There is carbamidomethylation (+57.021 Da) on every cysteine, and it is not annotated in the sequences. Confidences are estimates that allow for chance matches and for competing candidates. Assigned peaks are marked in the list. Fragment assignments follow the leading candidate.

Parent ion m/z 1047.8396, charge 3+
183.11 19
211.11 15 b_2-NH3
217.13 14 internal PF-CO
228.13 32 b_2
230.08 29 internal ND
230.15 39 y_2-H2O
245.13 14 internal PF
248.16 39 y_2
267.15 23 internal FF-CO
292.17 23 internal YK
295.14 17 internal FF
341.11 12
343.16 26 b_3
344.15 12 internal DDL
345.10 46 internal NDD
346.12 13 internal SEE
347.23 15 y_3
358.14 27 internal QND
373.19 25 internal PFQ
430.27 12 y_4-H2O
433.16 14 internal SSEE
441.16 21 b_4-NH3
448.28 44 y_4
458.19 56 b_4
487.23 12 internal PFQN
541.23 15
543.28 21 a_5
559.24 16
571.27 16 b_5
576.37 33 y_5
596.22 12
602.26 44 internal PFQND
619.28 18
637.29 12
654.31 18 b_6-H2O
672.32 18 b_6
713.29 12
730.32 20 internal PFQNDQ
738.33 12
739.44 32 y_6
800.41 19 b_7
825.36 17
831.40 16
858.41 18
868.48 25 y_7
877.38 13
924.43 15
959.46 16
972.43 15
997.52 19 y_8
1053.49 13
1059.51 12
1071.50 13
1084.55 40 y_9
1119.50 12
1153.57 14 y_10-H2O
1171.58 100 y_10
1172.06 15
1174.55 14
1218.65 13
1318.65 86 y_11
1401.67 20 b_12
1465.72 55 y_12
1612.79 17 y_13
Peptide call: LNDDLTKPFQNDQFFFSSEEYKTVTK
Confidence: 0.99
Other possibilities: none in contention
Formula: C143H209N33O47
Calculated monoisotopic mass: 3140.4979 Da
Backbone bonds with an ion: 19 of 25
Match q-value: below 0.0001
From protein: Hypothetical lipoprotein (Fjoh_0823, A5FLQ8)
Taxon: Flavobacterium johnsoniae
Neutral mass: 3140.497 Da

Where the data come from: The sample was prepared from Flavobacterium johnsoniae UW101. Recorded for this sample: strain: UW101; extract: SDS-PAGE gel bands, trypsin digest. Digest: trypsin. Instrument: Orbitrap Fusion Lumos.